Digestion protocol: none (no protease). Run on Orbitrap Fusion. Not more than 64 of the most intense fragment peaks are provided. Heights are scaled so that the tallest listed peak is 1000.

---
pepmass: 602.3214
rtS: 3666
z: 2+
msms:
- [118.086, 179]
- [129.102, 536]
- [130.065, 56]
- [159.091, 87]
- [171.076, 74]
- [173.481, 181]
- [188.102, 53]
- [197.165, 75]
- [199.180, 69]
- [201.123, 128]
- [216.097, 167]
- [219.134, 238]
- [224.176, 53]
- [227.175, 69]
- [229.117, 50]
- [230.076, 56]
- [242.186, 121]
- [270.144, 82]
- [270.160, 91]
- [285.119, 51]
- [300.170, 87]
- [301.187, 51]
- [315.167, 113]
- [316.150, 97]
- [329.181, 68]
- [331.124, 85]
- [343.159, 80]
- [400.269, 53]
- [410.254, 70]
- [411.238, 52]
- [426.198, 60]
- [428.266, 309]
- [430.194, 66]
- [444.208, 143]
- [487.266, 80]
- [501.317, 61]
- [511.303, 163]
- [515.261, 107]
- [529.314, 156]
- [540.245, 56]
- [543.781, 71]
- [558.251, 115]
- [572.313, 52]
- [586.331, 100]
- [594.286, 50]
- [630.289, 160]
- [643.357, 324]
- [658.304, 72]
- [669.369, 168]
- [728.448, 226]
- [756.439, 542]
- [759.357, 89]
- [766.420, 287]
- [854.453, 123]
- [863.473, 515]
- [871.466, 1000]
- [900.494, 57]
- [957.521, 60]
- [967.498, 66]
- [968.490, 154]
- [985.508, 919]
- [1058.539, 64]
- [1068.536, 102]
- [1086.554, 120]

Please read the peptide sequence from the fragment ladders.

Precursor m/z 602.3214, charge 2+, neutral mass 1202.628 Da.

We read the b series from the N-terminus, starting from a proton (1.007):
b2 242.186: +241.179 = a gap, perhaps K + L/I
b3 428.266: +186.080 = W
b4 529.314: +101.048 = T
b5 586.331: +57.017 = G
b6 643.357: +57.026 = G
b7 756.439: +113.082 = L/I
b8 871.466: +115.027 = D
b9 985.508: +114.042 = N
b10 1086.554: +101.046 = T
Delta mass, final b ion to full peptide (MH+ minus water): 99.07 = V

Partial sequence: [gap 241.179]WTGGLDNTV. Mass does not tell L from I, so L stands for either.

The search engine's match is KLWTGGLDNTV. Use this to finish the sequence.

KL accounts for the 241.179 gap (calc. 241.179).
The peptide's calculated mass is 1202.630 Da.

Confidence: 99%
What each peak is: 118.086 [y1], 159.091 [immonium W], 188.102 [internal-NT-CO], 201.123 [y2-H2O], 216.097 [internal-NT], 219.134 [y2], 224.176 [b2-H2O], 229.117 [internal-LD], 230.076 [internal-DN], 242.186 [b2], 300.170 [internal-LW], 315.167 [y3-H2O], 316.150 [y3-NH3], 329.181 [internal-TGGL], 331.124 [internal-DNT], 343.159 [internal-LDN], 400.269 [a3], 410.254 [b3-H2O], 411.238 [b3-NH3], 428.266 [b3], 430.194 [y4-H2O], 444.208 [internal-LDNT], 501.317 [a4], 511.303 [b4-H2O], 529.314 [b4], 543.781 [b10(2+)], 586.331 [b5], 643.357 [b6], 658.304 [y7-NH3], 728.448 [a7], 756.439 [b7], 759.357 [y8-NH3], 871.466 [b8], 967.498 [b9-H2O], 968.490 [b9-NH3], 985.508 [b9], 1068.536 [b10-H2O], 1086.554 [b10]